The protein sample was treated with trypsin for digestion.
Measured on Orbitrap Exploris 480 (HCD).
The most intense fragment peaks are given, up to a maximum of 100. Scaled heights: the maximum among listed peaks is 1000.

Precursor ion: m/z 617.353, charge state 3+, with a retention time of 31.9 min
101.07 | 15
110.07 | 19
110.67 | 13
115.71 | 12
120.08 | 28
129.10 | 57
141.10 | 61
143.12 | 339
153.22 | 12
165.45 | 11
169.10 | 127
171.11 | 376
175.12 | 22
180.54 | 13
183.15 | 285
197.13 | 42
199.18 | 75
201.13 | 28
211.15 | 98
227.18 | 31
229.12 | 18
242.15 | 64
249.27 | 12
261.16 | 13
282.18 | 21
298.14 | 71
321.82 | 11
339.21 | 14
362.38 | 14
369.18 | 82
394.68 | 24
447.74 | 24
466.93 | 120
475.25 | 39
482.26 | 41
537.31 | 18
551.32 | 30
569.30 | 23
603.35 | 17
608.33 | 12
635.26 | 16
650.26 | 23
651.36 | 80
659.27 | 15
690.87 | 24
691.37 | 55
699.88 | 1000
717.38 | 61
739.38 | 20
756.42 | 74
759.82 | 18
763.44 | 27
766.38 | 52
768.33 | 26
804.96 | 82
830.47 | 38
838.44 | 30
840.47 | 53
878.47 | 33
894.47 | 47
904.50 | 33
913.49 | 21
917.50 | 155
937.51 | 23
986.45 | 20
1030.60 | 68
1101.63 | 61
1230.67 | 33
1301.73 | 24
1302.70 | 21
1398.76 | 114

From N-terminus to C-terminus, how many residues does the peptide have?
Residue count: 17.

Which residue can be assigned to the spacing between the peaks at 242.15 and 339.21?
The two peaks differ by 97.06; this matches proline (P), residue mass 97.05.

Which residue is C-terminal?
Arginine (R).

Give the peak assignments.
y1 +R 175.12; y3 +NW 475.25; y4 +K 603.35; y5 +N 717.38; y6 +L 830.47; y7 +S 917.50; y8 +L 1030.60; y9 +A 1101.63; y9 2+ 551.32; y10 +E 1230.67; y11 2+ +A 651.36; y12 +P 1398.76; y12 2+ 699.88; y13 2+ +I 756.42; y14 2+ +P 804.96; y15 2+ +A 840.47; b2 +GL 171.11; b3 +A 242.15; b4 +P 339.21; y12-H2O 2+ 690.87; y12-NH3 2+ 691.37; a2 143.12; internal-AP-CO 141.10; internal-AP 169.10; internal-PI-CO 183.15; internal-LS 201.13; internal-PI 211.15; internal-LAP 282.18; internal-PAE 298.14; internal-PAEA 369.18; internal-PAEAL 482.26

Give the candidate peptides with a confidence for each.
1. GLAPIPAEALSLNKNWR - confident

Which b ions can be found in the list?
b2, b3 and b4.

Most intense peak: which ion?
The peak at m/z 699.88 is the ion y12 2+, which here means the last 12 residues (PAEALSLNKNWR), charge 2+.

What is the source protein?
Transaldolase (C3Y92_19340, A0A4P6HR27, Solidesulfovibrio carbinolicus), residues 246 to 262.